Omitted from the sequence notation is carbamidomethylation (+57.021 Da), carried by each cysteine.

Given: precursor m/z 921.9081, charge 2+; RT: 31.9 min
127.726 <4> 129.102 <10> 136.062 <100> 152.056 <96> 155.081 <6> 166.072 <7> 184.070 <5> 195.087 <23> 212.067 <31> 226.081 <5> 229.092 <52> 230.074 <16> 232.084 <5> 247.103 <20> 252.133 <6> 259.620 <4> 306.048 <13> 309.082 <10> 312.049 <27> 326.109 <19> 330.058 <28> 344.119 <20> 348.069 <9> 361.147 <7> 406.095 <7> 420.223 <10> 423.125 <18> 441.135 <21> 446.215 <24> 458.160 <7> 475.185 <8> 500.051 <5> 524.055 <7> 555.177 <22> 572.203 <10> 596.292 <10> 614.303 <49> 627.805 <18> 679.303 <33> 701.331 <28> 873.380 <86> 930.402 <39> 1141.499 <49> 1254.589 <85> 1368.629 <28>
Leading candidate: HGPPGPASGDGPNLNNNNN (confident, 99%)
Chemical formula: C74H111N27O29
Calculated mass: 1841.8041 Da
Precursor mass error: -1.3 ppm
Protein match: Insulin receptor substrate 2 (IRS2, Q9Y4H2)
Residues: 7-25
Residues the ladder does not order: H1-G2, P3-G5, P6-A7, G9-D10, P12-N13
Matched peaks: internal GP at 155.081, b2 at 195.087, y2-18 at 229.092, y2-17 at 230.074, y2 at 247.103, internal GPP at 252.133, y3-17 at 344.119, y3 at 361.147, internal PPGPA at 420.223, b5 at 446.215, y4-17 at 458.160, y4 at 475.185, y5-17 at 572.203, b7-18 at 596.292, b7 at 614.303, b14^2 at 627.805, b8 at 701.331, b10 at 873.380, b11 at 930.402, b13 at 1141.499, b14 at 1254.589, b15 at 1368.629

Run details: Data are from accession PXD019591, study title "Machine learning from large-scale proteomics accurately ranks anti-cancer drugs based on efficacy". Sample organism: Homo sapiens. Recorded for this sample: material: cancer cell line. Protease for the digest: trypsin. Acquired on Q Exactive Plus.